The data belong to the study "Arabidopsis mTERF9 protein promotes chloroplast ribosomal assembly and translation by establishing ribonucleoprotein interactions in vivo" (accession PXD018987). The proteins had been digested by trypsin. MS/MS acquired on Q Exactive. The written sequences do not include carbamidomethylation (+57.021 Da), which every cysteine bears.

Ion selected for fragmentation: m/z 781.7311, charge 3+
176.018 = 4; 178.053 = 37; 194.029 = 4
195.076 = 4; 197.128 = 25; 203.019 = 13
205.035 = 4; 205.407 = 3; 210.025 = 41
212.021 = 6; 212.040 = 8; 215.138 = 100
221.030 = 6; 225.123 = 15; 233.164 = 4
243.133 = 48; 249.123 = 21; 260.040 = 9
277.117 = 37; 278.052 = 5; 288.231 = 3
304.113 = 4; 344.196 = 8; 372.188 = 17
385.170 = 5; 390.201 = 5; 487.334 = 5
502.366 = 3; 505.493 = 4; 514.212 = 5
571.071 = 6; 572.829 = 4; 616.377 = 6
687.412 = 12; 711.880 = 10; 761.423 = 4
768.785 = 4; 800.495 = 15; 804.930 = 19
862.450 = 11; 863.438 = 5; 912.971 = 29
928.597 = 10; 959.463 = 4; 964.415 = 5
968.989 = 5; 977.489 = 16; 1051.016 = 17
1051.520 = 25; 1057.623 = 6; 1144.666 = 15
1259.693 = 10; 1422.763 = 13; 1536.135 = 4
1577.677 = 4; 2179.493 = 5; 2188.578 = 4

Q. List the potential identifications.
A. ELFETDSVYDSEKLAERIAK (prob. 99%)

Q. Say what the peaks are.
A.
m/z 487.334: y4+
m/z 616.377: y5+
m/z 687.412: y6+
m/z 800.495: y7+
m/z 928.597: y8+
m/z 1057.623: y9+
m/z 1144.666: y10+
m/z 572.829: y10++
m/z 1259.693: y11+
m/z 1422.763: y12+
m/z 711.880: y12++
m/z 761.423: y13++
m/z 804.930: y14++
m/z 862.450: y15++
m/z 912.971: y16++
m/z 977.489: y17++
m/z 1051.016: y18++
m/z 243.133: b2+
m/z 390.201: b3+
m/z 225.123: b2-H2O+
m/z 372.188: b3-H2O+
m/z 215.138: a2+
m/z 249.123: internal FE-CO
m/z 277.117: internal FE
m/z 304.113: internal TDS
m/z 1051.520: y18++ iso1